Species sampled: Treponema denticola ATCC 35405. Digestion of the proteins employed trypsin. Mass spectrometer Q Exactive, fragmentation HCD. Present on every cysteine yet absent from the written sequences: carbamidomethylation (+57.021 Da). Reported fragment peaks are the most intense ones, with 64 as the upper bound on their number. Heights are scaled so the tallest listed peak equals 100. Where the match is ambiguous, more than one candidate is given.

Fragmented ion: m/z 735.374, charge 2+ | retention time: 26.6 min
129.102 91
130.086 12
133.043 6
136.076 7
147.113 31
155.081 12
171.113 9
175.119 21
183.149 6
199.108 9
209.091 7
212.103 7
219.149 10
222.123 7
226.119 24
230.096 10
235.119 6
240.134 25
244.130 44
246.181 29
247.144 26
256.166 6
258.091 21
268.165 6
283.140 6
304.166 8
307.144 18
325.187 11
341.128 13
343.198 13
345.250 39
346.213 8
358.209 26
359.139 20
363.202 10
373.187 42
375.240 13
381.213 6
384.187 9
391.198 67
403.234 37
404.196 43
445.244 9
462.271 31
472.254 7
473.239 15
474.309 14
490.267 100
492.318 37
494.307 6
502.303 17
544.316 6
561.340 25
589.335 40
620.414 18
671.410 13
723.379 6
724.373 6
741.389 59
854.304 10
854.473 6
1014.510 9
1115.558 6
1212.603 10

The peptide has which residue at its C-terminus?
Lysine, symbol K.

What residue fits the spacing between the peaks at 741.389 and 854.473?
Peak-to-peak difference 113.084; matches leucine or isoleucine (L/I), residue mass 113.084.

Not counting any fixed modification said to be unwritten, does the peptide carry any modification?
None.

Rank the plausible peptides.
{"EKPTCIPANTPNK": "99%"}

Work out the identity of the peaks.
147.113: y1
358.209: y3
741.389: y7
854.473: y8
1014.510: y9
1115.558: y10
1212.603: y11
129.102: y1-H2O
130.086: y1-NH3
244.130: y2-NH3
723.379: y7-H2O
240.134: b2-H2O
133.043: imm(C(cam))

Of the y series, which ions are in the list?
y1, y3, y7, y8, y9, y10 and y11.

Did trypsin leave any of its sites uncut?
There are none.

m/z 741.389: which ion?
The m/z 741.389 peak is y7, meaning the last 7 residues (PANTPNK), charge 1+.

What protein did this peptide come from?
Hemin-binding protein B (hbpB, Q73L11), residues 371 to 383.